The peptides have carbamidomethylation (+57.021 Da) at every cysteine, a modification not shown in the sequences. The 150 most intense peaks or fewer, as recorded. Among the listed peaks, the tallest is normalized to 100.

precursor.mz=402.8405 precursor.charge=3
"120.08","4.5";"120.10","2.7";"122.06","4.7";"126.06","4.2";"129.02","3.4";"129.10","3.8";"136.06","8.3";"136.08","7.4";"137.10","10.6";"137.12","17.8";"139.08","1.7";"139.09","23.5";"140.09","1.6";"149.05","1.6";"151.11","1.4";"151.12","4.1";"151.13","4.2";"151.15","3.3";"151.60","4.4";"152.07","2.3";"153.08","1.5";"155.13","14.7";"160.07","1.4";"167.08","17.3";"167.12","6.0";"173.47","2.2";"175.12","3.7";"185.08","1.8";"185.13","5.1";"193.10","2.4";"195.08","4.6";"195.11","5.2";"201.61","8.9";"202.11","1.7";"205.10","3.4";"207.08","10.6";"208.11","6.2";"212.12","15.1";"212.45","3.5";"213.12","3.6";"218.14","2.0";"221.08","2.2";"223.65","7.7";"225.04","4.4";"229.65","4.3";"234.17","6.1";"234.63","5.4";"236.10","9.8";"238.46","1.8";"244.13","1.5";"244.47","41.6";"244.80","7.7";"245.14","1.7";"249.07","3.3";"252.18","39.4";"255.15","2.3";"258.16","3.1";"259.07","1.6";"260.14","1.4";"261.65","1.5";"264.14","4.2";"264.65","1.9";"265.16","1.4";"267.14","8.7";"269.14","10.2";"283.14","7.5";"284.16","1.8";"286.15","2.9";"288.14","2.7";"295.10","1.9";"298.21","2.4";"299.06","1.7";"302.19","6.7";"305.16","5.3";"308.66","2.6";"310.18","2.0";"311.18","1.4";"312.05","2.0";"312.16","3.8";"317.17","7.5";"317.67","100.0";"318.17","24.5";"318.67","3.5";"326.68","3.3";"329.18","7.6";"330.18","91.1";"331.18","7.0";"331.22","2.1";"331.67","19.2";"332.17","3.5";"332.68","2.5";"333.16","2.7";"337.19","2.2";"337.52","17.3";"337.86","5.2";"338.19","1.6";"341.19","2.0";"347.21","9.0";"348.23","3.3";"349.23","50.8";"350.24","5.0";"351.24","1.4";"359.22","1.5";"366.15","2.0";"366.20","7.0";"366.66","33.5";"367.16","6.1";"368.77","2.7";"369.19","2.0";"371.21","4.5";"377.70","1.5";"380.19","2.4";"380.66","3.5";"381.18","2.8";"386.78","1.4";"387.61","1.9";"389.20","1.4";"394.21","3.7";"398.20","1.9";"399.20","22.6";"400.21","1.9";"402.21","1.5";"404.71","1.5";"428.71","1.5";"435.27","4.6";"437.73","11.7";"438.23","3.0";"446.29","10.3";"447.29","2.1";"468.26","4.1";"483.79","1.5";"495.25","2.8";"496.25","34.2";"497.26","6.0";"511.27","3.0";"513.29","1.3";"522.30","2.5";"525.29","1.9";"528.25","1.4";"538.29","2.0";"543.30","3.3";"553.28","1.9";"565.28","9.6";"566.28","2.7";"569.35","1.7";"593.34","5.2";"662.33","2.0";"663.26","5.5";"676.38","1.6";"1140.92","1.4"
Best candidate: R[+10.0083]YS[+79.9663]PS[+79.9663]PPPK[+8.0142]
ID confidence: almost certain, 99%
Modifications: a heavy SILAC label on R1, phosphorylation on S3, phosphorylation on S5 and a heavy SILAC label on K9
Precursor error: -0.4 ppm
Cleavages seen: 5 of 8
From protein: Serine/arginine repetitive matrix protein 1 (SRRM1, Q8IYB3)
Protein positions: 603-611
Measured neutral mass: 1205.500 Da
Residues whose order the peaks leave open: R1-Y2, S3-S5
Identified fragments:
mz,ion
330.18,b2
349.23,y3
252.18,y2
496.25,b4-98
399.20,b3-98
137.12,y1-18
155.13,y1
446.29,y4
223.65,y4(2+)
136.08,immonium Y
331.18,b2 13C
302.19,a2
234.17,y2-18
497.26,b4-98 13C
663.26,b5-98
350.24,y3 13C
175.12,y3(2+)
380.66,b6-98(2+)
258.16,y5-98(2+)
331.22,y3-18
447.29,y4 13C
400.21,b3-98 13C
351.24,y3 13C2

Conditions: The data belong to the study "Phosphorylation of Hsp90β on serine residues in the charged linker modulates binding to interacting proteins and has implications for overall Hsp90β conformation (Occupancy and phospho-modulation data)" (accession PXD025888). The sample is from Homo sapiens. For these measurements the instrument was Orbitrap Fusion.